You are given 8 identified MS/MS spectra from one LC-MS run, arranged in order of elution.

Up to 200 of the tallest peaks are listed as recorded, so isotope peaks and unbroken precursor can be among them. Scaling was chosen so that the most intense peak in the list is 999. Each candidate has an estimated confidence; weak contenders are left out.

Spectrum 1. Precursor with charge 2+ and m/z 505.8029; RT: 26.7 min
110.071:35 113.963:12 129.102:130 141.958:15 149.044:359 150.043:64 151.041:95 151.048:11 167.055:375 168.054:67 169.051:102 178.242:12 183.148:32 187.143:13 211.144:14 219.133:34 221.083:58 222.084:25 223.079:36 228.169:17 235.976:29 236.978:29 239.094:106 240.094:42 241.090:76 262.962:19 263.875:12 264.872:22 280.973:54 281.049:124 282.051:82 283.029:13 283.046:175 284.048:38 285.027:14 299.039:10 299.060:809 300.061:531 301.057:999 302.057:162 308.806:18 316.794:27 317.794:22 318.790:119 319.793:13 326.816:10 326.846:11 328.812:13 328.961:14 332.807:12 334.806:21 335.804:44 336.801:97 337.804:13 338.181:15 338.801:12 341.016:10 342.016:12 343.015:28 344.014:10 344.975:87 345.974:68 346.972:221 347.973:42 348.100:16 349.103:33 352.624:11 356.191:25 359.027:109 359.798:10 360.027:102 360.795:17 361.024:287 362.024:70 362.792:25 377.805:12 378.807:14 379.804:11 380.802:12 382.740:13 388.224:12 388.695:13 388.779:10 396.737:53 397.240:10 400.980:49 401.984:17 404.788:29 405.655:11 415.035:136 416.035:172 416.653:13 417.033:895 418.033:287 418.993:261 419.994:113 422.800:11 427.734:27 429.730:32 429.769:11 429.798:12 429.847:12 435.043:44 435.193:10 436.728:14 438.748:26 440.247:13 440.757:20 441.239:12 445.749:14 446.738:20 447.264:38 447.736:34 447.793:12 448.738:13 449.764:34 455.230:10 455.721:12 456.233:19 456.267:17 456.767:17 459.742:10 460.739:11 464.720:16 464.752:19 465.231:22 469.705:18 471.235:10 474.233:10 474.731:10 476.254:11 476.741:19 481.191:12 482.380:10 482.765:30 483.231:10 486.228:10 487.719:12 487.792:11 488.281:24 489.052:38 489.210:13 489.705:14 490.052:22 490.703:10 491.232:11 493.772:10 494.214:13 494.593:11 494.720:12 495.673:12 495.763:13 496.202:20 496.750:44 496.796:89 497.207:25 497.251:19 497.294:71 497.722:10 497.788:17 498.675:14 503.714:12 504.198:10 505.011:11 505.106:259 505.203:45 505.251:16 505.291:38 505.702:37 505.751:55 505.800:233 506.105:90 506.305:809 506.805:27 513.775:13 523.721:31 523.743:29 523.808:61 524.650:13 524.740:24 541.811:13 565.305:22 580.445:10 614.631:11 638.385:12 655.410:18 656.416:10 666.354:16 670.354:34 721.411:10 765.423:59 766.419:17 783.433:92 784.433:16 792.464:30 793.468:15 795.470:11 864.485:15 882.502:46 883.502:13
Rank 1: KVLSNIHTV 0.90
Elemental formula: C45H79N13O13
Neutral mass: 1009.591 Da
Interpreted peaks:
- imm H, 110.071
- b2-NH3+, 211.144
- y2+, 219.133
- b2+, 228.169
- y3-H2O+, 338.181
- y3+, 356.191
- b7-NH3++, 388.224
- b7++, 396.737
- b7++ iso1, 397.240
- b8-NH3++, 438.748
- b8++, 447.264
- parent-H2O++, 496.796
- parent-H2O++ iso1, 497.294
- parent++, 505.800
- y5-H2O+, 565.305
- b6-NH3+, 638.385
- b6+, 655.410
- b6+ iso1, 656.416
- y6+, 670.354
- y7-H2O+, 765.423
- y7+, 783.433
- y7+ iso1, 784.433
- b7+, 792.464
- b7+ iso1, 793.468
- y8-H2O+, 864.485
- y8+, 882.502
- y8+ iso1, 883.502

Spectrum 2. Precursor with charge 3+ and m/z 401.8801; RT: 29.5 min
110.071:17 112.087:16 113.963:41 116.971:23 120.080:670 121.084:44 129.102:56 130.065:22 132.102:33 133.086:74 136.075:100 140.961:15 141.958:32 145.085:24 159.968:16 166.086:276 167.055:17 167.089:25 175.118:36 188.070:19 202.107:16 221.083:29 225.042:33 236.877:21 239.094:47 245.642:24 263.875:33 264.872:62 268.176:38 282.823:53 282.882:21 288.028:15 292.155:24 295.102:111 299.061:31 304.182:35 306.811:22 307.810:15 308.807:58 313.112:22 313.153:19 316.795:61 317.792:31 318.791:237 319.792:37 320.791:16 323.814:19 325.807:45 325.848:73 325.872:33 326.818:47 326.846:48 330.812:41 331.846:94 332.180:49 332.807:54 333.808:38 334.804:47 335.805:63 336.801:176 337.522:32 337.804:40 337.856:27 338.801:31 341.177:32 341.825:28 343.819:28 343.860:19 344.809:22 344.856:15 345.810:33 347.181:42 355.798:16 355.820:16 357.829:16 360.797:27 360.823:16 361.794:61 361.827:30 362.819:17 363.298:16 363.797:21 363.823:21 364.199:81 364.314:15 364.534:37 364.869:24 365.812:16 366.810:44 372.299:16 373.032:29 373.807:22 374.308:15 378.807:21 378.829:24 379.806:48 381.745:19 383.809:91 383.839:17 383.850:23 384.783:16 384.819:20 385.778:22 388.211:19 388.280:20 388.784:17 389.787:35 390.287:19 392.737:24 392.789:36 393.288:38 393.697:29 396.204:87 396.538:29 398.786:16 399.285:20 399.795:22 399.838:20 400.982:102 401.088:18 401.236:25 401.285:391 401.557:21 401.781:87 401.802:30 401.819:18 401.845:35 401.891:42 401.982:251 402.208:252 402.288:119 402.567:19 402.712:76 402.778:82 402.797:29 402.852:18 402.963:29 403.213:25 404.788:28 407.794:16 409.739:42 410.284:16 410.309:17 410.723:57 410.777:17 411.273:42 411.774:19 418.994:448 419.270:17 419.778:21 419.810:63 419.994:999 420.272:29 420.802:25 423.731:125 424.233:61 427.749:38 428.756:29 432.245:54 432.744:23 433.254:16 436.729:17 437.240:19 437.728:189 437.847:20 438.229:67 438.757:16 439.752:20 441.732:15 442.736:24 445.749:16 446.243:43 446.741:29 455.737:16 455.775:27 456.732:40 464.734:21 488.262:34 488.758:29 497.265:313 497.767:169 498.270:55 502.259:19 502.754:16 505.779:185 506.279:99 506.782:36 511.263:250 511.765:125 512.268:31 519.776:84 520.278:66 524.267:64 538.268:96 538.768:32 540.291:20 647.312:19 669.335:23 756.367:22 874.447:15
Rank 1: KRYSERAFF 0.99
Elemental formula: C56H82N16O14
Neutral mass: 1202.618 Da
Interpreted peaks:
- imm R-NH3, 112.087
- imm F, 120.080
- imm F iso1, 121.084
- imm Y, 136.075
- y1+, 166.086
- y1+ iso1, 167.089
- b2-NH3+, 268.176
- y2+, 313.153
- parent-NH3+++, 396.204
- parent-NH3+++ iso1, 396.538
- b6++, 410.723
- a3+, 420.272
- b7-H2O++, 437.240
- b7-NH3++, 437.728
- b7-NH3++ iso1, 438.229
- b7++, 446.243
- b7++ iso1, 446.741
- b8-NH3++, 511.263
- b8-NH3++ iso1, 511.765
- b8-NH3++ iso2, 512.268
- b8++, 519.776
- b8++ iso1, 520.278
- y8++, 538.268
- y8++ iso1, 538.768
- y4+, 540.291
- b5-NH3+, 647.312
- y5+, 669.335
- y6+, 756.367
- b7-NH3+, 874.447

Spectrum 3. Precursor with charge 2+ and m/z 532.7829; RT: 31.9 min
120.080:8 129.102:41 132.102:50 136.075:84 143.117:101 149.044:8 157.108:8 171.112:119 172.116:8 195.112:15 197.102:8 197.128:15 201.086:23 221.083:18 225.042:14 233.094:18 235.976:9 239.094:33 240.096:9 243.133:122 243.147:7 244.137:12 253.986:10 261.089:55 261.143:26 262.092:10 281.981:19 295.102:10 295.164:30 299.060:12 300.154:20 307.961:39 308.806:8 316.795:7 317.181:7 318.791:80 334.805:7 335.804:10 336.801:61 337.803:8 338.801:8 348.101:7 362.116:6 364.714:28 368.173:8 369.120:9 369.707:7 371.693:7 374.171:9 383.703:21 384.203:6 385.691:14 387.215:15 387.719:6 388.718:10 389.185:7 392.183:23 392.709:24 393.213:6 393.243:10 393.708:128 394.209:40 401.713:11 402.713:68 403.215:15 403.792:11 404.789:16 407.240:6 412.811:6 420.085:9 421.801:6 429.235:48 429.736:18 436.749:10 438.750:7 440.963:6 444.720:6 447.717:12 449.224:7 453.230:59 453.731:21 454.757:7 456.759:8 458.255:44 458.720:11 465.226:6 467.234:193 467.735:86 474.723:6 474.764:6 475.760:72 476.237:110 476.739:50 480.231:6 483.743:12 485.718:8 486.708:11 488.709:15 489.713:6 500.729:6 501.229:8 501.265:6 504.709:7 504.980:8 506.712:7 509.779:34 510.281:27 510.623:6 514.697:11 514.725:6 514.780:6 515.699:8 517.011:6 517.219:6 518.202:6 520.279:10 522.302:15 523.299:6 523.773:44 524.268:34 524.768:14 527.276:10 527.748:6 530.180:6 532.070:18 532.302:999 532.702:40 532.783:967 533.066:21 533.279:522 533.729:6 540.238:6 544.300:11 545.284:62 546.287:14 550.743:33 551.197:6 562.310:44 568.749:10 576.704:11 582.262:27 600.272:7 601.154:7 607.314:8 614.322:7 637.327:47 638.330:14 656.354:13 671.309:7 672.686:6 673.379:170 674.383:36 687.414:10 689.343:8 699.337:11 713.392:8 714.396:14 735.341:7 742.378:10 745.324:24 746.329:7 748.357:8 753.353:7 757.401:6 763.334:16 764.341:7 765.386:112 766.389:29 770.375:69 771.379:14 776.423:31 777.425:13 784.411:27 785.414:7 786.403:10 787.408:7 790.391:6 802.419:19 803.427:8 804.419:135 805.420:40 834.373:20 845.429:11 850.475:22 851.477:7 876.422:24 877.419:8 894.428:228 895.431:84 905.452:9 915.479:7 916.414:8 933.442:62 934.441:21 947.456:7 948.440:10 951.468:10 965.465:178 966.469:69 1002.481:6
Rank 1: RMVASKMEL 0.99
Elemental formula: C44H81N13O13S2
Neutral mass: 1063.551 Da
Interpreted peaks:
- y1+, 132.102
- y2-H2O+, 243.133
- y2-H2O+ iso1, 244.137
- y2+, 261.143
- y3-H2O+, 374.171
- b3+, 387.215
- internal-KME, 389.185
- y3+, 392.183
- b7-H2O++, 393.708
- b7-H2O++ iso1, 394.209
- b7++, 402.713
- b7++ iso1, 403.215
- b4+, 458.255
- b8-NH3++, 458.720
- b8++, 467.234
- b8++ iso1, 467.735
- y4+, 520.279
- parent-H2O++, 523.773
- parent-NH3++, 524.268
- parent-NH3++ iso1, 524.768
- b5-H2O+, 527.276
- parent++, 532.783
- b5+, 545.284
- b5+ iso1, 546.287
- y5+, 607.314
- b6-NH3+, 656.354
- b6+, 673.379
- b6+ iso1, 674.383
- a7+, 776.423
- a7+ iso1, 777.425
- b7-H2O+, 786.403
- b7-H2O+ iso1, 787.408
- b7+, 804.419
- b7+ iso1, 805.420

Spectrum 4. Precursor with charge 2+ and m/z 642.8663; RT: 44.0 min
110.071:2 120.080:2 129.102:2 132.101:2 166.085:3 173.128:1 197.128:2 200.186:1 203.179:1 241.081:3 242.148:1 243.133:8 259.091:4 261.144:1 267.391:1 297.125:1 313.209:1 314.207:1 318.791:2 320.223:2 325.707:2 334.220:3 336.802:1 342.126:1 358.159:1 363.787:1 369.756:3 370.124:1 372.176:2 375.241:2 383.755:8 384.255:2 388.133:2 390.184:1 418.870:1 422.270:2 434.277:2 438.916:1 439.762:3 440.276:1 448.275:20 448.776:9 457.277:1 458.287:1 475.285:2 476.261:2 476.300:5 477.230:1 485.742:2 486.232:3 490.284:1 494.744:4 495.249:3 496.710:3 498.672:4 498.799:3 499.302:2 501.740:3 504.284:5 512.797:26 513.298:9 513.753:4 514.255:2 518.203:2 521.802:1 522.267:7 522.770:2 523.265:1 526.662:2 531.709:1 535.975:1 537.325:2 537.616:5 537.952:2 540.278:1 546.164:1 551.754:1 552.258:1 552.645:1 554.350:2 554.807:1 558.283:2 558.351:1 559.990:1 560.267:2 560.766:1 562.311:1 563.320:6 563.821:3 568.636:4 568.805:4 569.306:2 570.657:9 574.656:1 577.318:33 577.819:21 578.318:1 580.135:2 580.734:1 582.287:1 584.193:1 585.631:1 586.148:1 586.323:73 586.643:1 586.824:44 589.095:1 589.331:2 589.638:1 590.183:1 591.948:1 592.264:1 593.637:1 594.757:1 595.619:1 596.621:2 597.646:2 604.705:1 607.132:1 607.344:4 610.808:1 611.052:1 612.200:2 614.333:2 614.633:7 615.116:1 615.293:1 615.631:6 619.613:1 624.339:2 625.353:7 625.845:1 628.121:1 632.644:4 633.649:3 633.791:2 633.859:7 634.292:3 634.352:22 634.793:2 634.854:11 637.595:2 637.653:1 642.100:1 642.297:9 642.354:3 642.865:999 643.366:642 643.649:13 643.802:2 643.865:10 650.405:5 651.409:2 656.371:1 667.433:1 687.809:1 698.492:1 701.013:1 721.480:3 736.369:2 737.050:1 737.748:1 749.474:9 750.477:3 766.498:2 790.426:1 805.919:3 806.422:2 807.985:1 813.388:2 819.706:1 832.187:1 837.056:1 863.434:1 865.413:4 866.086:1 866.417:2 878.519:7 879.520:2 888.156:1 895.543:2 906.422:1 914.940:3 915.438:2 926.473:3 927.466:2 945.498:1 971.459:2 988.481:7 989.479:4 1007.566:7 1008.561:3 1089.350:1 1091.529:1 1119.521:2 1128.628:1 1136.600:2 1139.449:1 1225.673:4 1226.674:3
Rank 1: RRIQLVEEEL 0.99
Elemental formula: C55H97N17O18
Neutral mass: 1283.718 Da
Interpreted peaks:
- y1+, 132.101
- internal-EE-H2O, 241.081
- internal-IQ, 242.148
- y2-H2O+, 243.133
- internal-EE, 259.091
- y2+, 261.144
- b2+, 313.209
- b5-NH3++, 325.707
- b5++, 334.220
- internal-VEE, 358.159
- internal-EEE-H2O, 370.124
- y3-H2O+, 372.176
- b6-NH3++, 375.241
- b6++, 383.755
- b6++ iso1, 384.255
- internal-EEE, 388.133
- y3+, 390.184
- b7-NH3++, 439.762
- b7++, 448.275
- b7++ iso1, 448.776
- b8-NH3++, 504.284
- b8++, 512.797
- b8++ iso1, 513.298
- b4-NH3+, 537.325
- b4+, 554.350
- b9-NH3++, 568.805
- b9-NH3++ iso1, 569.306
- b9++, 577.318
- b9++ iso1, 577.819
- b9++ iso2, 578.318
- parent-H2O++, 633.859
- parent-NH3++, 634.352
- parent-NH3++ iso1, 634.854
- parent++, 642.865
- parent++ iso1, 643.366
- parent++ iso2, 643.865
- b5-NH3+, 650.405
- b5-NH3+ iso1, 651.409
- b5+, 667.433
- b6-NH3+, 749.474
- b6-NH3+ iso1, 750.477
- b6+, 766.498
- b7-NH3+, 878.519
- b7-NH3+ iso1, 879.520
- b7+, 895.543
- b8-NH3+, 1007.566
- b8-NH3+ iso1, 1008.561
- y9+, 1128.628
- b9-NH3+, 1136.600

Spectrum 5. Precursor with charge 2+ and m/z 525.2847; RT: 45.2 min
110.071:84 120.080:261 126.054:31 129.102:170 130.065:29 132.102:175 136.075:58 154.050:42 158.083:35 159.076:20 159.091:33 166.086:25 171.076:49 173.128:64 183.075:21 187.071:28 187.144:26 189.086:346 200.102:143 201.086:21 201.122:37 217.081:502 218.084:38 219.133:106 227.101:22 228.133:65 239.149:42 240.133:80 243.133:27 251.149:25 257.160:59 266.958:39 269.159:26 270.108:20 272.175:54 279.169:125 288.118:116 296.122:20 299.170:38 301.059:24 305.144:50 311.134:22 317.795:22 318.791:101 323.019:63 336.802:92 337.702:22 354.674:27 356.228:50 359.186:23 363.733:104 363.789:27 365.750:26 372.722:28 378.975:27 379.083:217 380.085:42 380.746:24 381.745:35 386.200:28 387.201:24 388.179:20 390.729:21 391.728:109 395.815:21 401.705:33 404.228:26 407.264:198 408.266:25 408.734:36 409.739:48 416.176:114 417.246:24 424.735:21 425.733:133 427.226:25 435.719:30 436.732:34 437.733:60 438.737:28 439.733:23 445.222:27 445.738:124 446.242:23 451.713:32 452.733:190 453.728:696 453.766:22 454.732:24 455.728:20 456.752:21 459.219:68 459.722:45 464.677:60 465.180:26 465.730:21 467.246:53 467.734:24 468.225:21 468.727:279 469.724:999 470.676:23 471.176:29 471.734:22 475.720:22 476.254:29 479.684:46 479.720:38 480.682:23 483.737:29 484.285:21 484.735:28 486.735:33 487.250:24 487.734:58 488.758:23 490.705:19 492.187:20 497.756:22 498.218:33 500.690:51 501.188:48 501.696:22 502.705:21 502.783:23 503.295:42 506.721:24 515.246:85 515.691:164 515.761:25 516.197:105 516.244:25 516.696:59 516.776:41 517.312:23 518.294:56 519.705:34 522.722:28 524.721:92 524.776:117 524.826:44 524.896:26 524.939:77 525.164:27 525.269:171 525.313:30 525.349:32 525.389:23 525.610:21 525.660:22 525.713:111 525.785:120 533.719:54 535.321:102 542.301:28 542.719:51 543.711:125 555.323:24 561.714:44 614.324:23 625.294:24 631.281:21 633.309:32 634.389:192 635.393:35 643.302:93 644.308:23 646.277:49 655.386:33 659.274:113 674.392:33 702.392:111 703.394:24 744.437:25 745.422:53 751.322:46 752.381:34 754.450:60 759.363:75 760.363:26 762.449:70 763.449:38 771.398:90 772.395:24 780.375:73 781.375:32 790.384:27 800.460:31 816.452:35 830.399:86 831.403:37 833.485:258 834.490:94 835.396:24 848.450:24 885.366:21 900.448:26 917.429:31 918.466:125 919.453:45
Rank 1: SEAQVQKFL 0.99
Elemental formula: C47H76N12O15
Neutral mass: 1048.555 Da
Interpreted peaks:
- imm F, 120.080
- y1+, 132.102
- a2+, 189.086
- b2+, 217.081
- b2+ iso1, 218.084
- b3-H2O+, 270.108
- y2+, 279.169
- b3+, 288.118
- internal-AQV, 299.170
- internal-VQK, 356.228
- b7++, 386.200
- a4+, 388.179
- internal-QKF, 404.228
- y3+, 407.264
- y3+ iso1, 408.266
- y7-NH3++, 408.734
- b4+, 416.176
- y7++, 417.246
- internal-AQVQ, 427.226
- internal-QVQK, 484.285
- a5+, 487.250
- b5-NH3+, 498.218
- internal-VQKF, 503.295
- b5+, 515.246
- y4-H2O+, 517.312
- y4-NH3+, 518.294
- y4+, 535.321
- b6-H2O+, 625.294
- y5+, 634.389
- y5+ iso1, 635.393
- b6+, 643.302
- b6+ iso1, 644.308
- y6-NH3+, 745.422
- y6+, 762.449
- y6+ iso1, 763.449
- b7+, 771.398
- b7+ iso1, 772.395
- y7-NH3+, 816.452
- y7+, 833.485
- y7+ iso1, 834.490
- b8-H2O+, 900.448
- b8+, 918.466

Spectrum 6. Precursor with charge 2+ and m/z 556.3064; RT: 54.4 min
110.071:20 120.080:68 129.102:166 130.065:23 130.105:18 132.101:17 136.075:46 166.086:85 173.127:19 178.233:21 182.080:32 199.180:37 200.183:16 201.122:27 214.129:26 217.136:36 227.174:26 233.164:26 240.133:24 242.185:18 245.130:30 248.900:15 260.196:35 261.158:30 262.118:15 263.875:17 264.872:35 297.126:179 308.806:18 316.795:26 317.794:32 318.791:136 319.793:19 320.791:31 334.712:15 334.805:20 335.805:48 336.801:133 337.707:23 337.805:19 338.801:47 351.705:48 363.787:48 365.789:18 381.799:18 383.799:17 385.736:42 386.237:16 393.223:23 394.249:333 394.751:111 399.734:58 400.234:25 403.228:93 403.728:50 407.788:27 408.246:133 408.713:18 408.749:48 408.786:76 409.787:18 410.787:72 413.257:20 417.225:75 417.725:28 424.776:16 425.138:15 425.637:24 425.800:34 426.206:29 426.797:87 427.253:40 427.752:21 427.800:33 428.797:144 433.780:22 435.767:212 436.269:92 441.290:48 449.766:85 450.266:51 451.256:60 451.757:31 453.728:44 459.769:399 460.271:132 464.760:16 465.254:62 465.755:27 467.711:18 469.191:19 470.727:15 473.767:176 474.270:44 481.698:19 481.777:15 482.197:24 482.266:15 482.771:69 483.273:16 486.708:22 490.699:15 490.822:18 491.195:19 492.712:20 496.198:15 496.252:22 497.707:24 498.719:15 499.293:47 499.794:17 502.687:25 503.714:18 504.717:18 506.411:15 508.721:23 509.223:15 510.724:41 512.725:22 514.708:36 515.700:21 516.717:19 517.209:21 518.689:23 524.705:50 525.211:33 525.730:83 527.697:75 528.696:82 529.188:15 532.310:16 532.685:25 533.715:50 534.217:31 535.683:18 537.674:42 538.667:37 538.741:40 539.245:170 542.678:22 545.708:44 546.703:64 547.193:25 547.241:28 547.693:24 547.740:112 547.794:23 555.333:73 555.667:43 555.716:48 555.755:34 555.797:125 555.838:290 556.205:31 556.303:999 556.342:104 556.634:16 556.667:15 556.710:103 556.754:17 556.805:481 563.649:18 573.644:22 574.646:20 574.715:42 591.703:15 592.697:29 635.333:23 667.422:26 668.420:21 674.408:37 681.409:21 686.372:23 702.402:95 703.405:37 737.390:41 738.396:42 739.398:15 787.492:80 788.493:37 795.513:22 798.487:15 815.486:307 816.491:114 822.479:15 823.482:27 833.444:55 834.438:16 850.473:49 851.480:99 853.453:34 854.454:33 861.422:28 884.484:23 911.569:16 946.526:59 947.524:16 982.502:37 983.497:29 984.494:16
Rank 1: GRVKNFLMF 0.95
Elemental formula: C52H82N14O11S
Neutral mass: 1110.598 Da
Interpreted peaks:
- imm F, 120.080
- y1+, 166.086
- b2+, 214.129
- y2+, 297.126
- b6++, 351.705
- b7-NH3++, 399.734
- b7-NH3++ iso1, 400.234
- b7++, 408.246
- b7++ iso1, 408.749
- b4+, 441.290
- b8-H2O++, 464.760
- b8-NH3++, 465.254
- b8-NH3++ iso1, 465.755
- b8++, 473.767
- b8++ iso1, 474.270
- parent-NH3++, 547.794
- parent++, 556.303
- a6+, 674.408
- b6+, 702.402
- b6+ iso1, 703.405
- a7+, 787.492
- a7+ iso1, 788.493
- b7+, 815.486
- b7+ iso1, 816.491
- b8+, 946.526
- b8+ iso1, 947.524

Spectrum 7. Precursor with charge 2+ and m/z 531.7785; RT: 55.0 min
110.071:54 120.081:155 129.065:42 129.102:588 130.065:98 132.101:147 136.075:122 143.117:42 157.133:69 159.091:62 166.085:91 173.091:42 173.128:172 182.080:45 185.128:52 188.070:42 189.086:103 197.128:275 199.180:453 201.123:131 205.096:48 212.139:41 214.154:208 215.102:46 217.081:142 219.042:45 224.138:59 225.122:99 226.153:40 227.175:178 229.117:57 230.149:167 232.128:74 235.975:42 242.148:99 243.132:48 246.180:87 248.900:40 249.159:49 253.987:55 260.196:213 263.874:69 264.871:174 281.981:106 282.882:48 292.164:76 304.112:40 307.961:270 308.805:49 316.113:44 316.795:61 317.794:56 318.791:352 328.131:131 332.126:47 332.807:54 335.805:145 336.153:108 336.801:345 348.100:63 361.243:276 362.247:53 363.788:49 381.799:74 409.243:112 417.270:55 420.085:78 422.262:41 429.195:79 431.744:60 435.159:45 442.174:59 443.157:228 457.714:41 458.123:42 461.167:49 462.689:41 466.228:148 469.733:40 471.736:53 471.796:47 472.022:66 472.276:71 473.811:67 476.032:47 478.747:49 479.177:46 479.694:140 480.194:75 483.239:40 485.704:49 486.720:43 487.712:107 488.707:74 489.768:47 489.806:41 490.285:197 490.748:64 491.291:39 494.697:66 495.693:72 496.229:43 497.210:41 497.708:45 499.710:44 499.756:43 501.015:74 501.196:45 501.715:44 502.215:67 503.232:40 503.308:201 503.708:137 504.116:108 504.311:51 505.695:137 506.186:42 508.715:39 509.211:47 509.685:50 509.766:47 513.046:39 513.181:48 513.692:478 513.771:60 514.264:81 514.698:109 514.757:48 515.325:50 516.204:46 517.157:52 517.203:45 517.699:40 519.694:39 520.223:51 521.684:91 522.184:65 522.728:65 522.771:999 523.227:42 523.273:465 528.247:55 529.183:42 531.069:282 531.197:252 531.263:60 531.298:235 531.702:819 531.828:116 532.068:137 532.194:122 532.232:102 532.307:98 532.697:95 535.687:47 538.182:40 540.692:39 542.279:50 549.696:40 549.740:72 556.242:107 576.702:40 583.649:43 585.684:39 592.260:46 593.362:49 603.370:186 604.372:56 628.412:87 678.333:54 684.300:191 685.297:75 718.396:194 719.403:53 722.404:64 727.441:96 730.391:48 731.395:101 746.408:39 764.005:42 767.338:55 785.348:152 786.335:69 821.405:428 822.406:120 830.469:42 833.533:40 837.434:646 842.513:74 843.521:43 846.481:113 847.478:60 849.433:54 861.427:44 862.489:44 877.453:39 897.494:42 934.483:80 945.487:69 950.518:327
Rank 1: QLCDLETKL 0.99
Elemental formula: C45H79N11O16S
Neutral mass: 1061.542 Da
Interpreted peaks:
- y1+, 132.101
- a2+, 214.154
- b2-H2O+, 224.138
- b2-NH3+, 225.122
- b2+, 242.148
- y2+, 260.196
- b3-NH3+, 328.131
- internal-LCD, 332.126
- y3+, 361.243
- y3+ iso1, 362.247
- b4-H2O+, 442.174
- b4-NH3+, 443.157
- b8-NH3++, 457.714
- internal-CDLE, 461.167
- b8++, 466.228
- y4-H2O+, 472.276
- y4+, 490.285
- y4+ iso1, 491.291
- parent-H2O++, 522.771
- parent-H2O++ iso1, 523.273
- b5-NH3+, 556.242
- y5+, 603.370
- y5+ iso1, 604.372
- b6-H2O+, 684.300
- b6-H2O+ iso1, 685.297
- y6+, 718.396
- y6+ iso1, 719.403
- b7-H2O+, 785.348
- b7-NH3+, 786.335
- y7+, 821.405
- y7+ iso1, 822.406
- y8+, 934.483

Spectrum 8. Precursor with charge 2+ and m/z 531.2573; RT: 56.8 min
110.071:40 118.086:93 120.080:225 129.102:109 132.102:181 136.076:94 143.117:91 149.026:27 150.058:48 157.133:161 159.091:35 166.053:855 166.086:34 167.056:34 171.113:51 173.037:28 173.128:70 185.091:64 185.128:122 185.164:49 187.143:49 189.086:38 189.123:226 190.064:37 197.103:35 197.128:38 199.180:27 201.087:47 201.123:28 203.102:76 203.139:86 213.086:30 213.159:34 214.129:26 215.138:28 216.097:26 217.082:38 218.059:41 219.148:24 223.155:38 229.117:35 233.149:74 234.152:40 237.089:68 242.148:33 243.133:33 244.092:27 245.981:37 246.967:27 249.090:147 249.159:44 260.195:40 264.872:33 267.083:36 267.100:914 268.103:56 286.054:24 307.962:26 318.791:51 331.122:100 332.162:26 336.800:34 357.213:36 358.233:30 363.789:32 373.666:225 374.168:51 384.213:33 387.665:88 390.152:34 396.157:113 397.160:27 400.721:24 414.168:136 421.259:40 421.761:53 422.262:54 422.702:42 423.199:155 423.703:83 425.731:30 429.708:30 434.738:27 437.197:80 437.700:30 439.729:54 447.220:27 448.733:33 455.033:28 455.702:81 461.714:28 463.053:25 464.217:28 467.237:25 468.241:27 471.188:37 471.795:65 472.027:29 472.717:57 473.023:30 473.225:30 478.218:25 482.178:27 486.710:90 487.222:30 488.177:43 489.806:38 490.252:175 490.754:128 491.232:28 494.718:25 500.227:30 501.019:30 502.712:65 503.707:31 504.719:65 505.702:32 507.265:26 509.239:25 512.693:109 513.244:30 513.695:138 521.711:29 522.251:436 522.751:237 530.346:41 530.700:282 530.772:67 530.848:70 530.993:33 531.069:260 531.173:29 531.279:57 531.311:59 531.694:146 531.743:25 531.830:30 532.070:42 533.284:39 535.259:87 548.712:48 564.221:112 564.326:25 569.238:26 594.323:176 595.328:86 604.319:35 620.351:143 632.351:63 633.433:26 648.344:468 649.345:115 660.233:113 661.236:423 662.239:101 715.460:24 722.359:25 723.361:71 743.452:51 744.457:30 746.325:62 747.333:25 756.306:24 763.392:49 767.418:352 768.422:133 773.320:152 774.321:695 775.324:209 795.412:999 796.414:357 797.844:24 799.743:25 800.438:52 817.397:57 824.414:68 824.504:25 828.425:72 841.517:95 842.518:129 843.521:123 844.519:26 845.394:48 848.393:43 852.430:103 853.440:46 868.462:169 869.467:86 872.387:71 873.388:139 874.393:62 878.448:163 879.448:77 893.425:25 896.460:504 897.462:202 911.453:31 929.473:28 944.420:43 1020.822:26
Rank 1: GRYGTLFTM[+15.9949] 0.99
Elemental formula: C47H72N12O14S
Neutral mass: 1060.500 Da
Interpreted peaks:
- imm F, 120.080
- imm Y, 136.076
- y1+, 166.053
- y1+ iso1, 167.056
- internal-TL-CO, 187.143
- b2-NH3+, 197.103
- internal-TL-H2O, 197.128
- y2-CH4SO+, 203.102
- b2+, 214.129
- internal-TL, 215.138
- y2-H2O+, 249.090
- y2+, 267.100
- y2+ iso1, 268.103
- y3-H2O+, 396.157
- y3-H2O+ iso1, 397.160
- y3+, 414.168
- b8-H2O++, 439.729
- b8++, 448.733
- a5+, 507.265
- y4-H2O+, 509.239
- parent-H2O++, 522.251
- parent-H2O++ iso1, 522.751
- b5+, 535.259
- a6+, 620.351
- b6+, 648.344
- b6+ iso1, 649.345
- a7+, 767.418
- a7+ iso1, 768.422
- b7+, 795.412
- b7+ iso1, 796.414
- a8+, 868.462
- a8+ iso1, 869.467
- b8-H2O+, 878.448
- b8-H2O+ iso1, 879.448
- b8+, 896.460
- b8+ iso1, 897.462

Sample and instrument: Origin (species): Homo sapiens. HLA ligandomics of clear cell renal cell carcinoma tumors, paired non-tumor kidney tissue and benign tissues was used to find tumor-exclusive HLA-presented peptides. These were intersected with ccRCC-enriched pathway genes from transcriptomics to propose immunotherapy targets. HLA class I (W6/32) and class II (Tü39, L243) peptide complexes immunoaffinity purified from tissue; peptides analysed by reversed-phase nanoLC-MS/MS on LTQ Orbitrap, five technical replicates per sample; Proteome Discoverer search, unspecific cleavage, 5% FDR. Sample details: material: tumor tissue; clinical group: clear cell renal cell carcinoma; extract: HLA class I peptides (W6/32 immunoprecipitation). Keep in mind that nobody digested this sample with a protease before measuring it. Spectra were recorded on LTQ Orbitrap using HCD fragmentation.